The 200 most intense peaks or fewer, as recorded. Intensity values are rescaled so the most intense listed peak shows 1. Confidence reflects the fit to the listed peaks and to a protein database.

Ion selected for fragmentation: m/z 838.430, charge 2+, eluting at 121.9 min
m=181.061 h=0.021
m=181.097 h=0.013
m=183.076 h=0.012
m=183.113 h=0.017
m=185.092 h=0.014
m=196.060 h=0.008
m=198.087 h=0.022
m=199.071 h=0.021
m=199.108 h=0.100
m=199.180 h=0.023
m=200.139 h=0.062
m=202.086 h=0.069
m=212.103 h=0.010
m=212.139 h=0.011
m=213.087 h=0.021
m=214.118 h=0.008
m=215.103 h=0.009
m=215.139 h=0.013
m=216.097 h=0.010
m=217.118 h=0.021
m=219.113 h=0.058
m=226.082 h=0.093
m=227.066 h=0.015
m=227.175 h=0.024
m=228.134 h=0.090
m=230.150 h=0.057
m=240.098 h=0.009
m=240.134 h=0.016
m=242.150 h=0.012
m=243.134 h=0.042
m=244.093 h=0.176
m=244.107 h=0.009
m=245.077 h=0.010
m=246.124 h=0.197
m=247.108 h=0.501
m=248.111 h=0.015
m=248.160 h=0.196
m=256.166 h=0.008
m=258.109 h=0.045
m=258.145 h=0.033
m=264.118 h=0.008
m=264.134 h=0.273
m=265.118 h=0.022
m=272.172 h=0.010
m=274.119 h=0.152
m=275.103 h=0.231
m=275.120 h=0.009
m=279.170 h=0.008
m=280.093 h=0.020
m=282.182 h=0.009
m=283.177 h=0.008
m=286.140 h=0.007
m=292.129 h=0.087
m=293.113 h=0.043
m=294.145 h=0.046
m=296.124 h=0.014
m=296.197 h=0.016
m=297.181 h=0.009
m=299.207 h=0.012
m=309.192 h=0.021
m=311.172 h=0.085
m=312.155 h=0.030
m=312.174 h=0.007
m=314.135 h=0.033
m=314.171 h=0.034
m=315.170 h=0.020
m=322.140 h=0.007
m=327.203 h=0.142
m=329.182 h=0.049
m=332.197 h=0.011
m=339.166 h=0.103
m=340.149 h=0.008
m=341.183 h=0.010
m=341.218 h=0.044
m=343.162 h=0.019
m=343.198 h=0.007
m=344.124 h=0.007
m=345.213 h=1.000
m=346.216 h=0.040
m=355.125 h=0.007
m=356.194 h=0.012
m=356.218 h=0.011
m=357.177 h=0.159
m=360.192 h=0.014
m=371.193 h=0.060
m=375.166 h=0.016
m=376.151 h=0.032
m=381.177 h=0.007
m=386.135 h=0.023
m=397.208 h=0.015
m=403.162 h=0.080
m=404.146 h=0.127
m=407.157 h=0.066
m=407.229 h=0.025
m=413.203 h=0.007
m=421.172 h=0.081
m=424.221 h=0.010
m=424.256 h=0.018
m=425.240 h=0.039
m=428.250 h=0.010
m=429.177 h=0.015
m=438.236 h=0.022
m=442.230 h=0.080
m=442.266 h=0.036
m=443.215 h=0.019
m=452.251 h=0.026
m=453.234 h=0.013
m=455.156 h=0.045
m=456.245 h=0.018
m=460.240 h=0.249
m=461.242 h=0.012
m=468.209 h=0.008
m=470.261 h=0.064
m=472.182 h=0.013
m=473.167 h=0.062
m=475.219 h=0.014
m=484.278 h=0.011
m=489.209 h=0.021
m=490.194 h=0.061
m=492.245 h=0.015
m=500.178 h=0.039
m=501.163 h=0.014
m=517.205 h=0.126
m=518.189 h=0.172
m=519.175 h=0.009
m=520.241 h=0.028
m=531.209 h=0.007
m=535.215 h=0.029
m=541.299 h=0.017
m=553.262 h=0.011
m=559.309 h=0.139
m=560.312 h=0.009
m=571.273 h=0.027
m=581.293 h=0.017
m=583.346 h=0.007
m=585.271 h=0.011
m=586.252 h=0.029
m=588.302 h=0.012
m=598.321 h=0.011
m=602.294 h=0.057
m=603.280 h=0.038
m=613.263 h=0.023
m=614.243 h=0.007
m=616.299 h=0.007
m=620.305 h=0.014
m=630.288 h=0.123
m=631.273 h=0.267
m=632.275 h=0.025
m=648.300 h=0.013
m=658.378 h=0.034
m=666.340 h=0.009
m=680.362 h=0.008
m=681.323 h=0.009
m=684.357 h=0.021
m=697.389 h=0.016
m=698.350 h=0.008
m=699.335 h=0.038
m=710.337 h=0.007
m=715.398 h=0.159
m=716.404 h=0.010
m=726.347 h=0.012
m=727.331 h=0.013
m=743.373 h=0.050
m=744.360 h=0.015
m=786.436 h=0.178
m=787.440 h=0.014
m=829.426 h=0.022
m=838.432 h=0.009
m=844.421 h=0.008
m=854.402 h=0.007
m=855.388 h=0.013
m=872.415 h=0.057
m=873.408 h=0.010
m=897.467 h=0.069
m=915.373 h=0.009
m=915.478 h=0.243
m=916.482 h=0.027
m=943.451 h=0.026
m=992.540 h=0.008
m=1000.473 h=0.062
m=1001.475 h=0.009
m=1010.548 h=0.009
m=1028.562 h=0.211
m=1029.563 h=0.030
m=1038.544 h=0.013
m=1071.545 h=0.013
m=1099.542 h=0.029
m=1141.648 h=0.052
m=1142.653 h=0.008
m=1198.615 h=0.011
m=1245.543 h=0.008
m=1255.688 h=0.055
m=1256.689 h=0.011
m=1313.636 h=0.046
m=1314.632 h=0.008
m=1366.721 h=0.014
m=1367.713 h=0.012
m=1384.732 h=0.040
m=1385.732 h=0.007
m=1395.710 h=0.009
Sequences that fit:
  QYENLIEAGVVDPTK	99%
PTMs: none; Monoisotopic mass: 1674.8465 Da; Backbone bonds with an ion: 12 of 14; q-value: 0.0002; Protein match: Chaperonin GroEL (groEL, Q8KF02); Position in protein: 485-499; Species: Chlorobaculum tepidum; Precursor neutral mass: 1674.845 Da; Specificity: one end was not made by the enzyme
Explained peaks: 248.160 y2; 345.213 y3; 460.240 y4; 559.309 y5; 658.378 y6; 715.398 y7; 786.436 y8; 915.478 y9; 1028.562 y10; 1141.648 y11; 1255.688 y12; 1384.732 y13; 292.129 b2; 421.172 b3; 535.215 b4; 648.300 b5; 230.150 y2-H2O; 327.203 y3-H2O; 442.230 y4-H2O; 443.215 y4-NH3; 541.299 y5-H2O; 697.389 y7-H2O; 897.467 y9-H2O; 1010.548 y10-H2O; 1366.721 y13-H2O; 684.357 y13-NH3++; 274.119 b2-H2O; 275.103 b2-NH3; 403.162 b3-H2O; 404.146 b3-NH3; 517.205 b4-H2O; 518.189 b4-NH3; 630.288 b5-H2O; 631.273 b5-NH3; 743.373 b6-H2O; 744.360 b6-NH3; 872.415 b7-H2O; 943.451 b8-H2O; 1000.473 b9-H2O; 1099.542 b10-H2O; 1198.615 b11-H2O; 1313.636 b12-H2O; 264.134 a2; 620.305 a5; 829.426 p-H2O++; 838.432 p++; 181.097 internal PT-H2O; 185.092 internal DP-CO; 199.108 internal PT; 199.180 internal LI-CO; 200.139 internal NL-CO; 213.087 internal DP; 215.103 internal VD; 215.139 internal IE-CO; 216.097 internal EN-CO; 226.082 internal EN-H2O; 227.175 internal LI; 228.134 internal NL; 240.098 internal EAG-H2O; 243.134 internal IE; 244.093 internal EN; 256.166 internal GVV; 258.109 internal EAG; 265.118 internal YE-CO; 293.113 internal YE; 296.124 internal DPT-H2O; 312.155 internal VDP; 314.135 internal DPT; 314.171 internal IEA; 339.166 internal ENL-H2O; 341.218 internal NLI; 356.218 internal LIE; 357.177 internal ENL; 371.193 internal IEAG; 407.157 internal YEN; 413.203 internal VDPT; 470.261 internal ENLI; 520.241 internal YENL; 275.120 b2-H2O 13C; 346.216 y3 13C; 461.242 y4 13C; 560.312 y5 13C; 632.275 b5-NH3 13C; 716.404 y7 13C; 787.440 y8 13C; 916.482 y9 13C; 1001.475 b9-H2O 13C; 1029.563 y10 13C; 1142.653 y11 13C; 1256.689 y12 13C; 1314.632 b12-H2O 13C; 1367.713 y13-H2O 13C; 1385.732 y13 13C

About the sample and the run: The sample was sourced from Chlorobaculum tepidum TLS. Experimental condition: material: whole cell lysate; time: 40 hours post incubation. Peptides were generated by digestion with trypsin. Fragmentation: HCD.